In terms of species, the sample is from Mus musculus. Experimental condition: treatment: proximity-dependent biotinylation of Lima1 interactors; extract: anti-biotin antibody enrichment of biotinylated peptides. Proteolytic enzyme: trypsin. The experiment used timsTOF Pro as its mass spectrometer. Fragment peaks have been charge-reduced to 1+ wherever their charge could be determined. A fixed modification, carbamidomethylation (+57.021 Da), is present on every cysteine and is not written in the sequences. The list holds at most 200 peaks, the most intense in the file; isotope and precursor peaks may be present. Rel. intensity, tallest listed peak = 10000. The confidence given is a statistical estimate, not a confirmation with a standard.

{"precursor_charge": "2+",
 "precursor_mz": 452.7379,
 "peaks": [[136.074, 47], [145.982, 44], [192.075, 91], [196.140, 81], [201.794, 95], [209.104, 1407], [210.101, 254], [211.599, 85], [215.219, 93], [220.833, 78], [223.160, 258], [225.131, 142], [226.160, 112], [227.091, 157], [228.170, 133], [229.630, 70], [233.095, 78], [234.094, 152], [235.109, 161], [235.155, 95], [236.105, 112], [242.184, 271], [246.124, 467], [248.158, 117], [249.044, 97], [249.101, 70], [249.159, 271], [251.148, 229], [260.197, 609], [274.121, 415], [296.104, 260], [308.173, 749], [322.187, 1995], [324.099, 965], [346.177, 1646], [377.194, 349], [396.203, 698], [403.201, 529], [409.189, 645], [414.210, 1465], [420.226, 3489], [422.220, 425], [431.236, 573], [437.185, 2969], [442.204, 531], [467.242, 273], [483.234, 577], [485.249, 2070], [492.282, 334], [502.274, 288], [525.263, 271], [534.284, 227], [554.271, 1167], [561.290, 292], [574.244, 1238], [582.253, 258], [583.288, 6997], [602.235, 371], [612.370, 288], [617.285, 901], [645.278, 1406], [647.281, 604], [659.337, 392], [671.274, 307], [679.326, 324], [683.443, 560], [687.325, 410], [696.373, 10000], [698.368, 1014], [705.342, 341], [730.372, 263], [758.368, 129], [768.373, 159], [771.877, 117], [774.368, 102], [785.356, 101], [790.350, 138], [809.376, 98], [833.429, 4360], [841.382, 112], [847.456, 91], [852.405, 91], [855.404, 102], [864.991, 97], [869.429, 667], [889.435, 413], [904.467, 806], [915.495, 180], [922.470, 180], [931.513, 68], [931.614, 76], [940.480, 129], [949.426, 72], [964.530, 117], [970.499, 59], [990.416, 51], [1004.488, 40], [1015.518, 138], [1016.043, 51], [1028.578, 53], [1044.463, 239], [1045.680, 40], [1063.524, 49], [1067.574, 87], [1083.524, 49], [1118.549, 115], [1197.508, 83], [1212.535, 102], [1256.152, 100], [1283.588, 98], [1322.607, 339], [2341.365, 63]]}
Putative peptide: AHLYCLK [99%]
Chemical formula: C41H65N11O10S | Monoisotopic mass: 903.4637 Da | Precursor mass error: -2.7 ppm | Backbone bonds with an ion: 6 of 6 | Source protein: Translation initiation factor eIF2B subunit gamma (Eif2b3, B1AUN2) | Residues: 202-208 | Order taken from the database: none
What each peak is: y2 (260.20); y3 (420.23); y4 (583.29); y5 (696.37); y6 (833.43); b2 (209.10); b3 (322.19); b4 (485.25); b5 (645.28); b6 (758.37); y2-18 (242.18); y3-17 (403.20); b4-18 (467.24); a5 (617.29); a6 (730.37); precursor (904.47); internal-CL-28 (246.12); internal-HL (251.15); internal-CL (274.12); internal-YC-28 (296.10); internal-YC (324.10); internal-HLY (414.21); internal-LYC (437.19); internal-HLYC (574.24); Imm-Y (136.07)